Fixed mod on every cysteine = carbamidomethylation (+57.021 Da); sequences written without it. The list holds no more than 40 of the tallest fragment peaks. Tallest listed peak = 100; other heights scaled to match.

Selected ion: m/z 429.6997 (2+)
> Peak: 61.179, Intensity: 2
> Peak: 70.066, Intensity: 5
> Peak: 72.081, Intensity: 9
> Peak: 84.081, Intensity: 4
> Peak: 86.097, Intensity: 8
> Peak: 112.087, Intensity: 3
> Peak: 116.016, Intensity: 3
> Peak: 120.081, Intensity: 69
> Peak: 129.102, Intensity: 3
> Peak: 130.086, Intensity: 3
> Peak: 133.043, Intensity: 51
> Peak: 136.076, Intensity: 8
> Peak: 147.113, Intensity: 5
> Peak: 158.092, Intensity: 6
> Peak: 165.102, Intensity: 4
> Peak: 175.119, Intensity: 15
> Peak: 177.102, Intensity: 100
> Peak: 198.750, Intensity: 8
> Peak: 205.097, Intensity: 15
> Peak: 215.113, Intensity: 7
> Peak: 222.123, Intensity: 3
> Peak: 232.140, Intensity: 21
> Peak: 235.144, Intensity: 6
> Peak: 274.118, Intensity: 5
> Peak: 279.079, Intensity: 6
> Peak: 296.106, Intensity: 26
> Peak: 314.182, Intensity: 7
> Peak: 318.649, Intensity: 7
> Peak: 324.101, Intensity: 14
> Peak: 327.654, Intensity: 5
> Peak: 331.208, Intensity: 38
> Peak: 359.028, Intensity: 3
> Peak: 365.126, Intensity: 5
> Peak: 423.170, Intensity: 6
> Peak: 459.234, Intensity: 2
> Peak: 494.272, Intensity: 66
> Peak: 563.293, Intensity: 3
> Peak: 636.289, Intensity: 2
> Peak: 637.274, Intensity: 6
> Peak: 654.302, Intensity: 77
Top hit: GFCYVGR
P(correct): 99%
Mods: only the fixed ones
Molecular formula: C38H55N11O10S
Calculated mass: 857.3854 Da
Precursor mass error: -0.7 ppm
Cleavages seen: 5 of 6
From protein: Urinary protein 3 (P83121)
Protein positions: 34-40
Taxon: Rattus norvegicus
Measured neutral mass: 857.385 Da
Fragment assignments: 175.119: y1, 232.140: y2, 331.208: y3, 494.272: y4, 654.302: y5, 327.654: y5^2, 205.097: b2, 365.126: b3, 158.092: y1-NH3, 215.113: y2-NH3, 314.182: y3-NH3, 637.274: y5-NH3, 177.102: a2, 296.106: int(CY-CO), 324.101: int(CY), 423.170: int(CYV), 72.081: V immonium, 112.087: R-NH3 immonium, 120.081: F immonium, 133.043: C(cam) immonium, 136.076: Y immonium

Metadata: Biological source: Rattus norvegicus. Sample conditions: method: nanoLC-MS/MS, data-dependent acquisition, label-free. Protease for the digest: trypsin.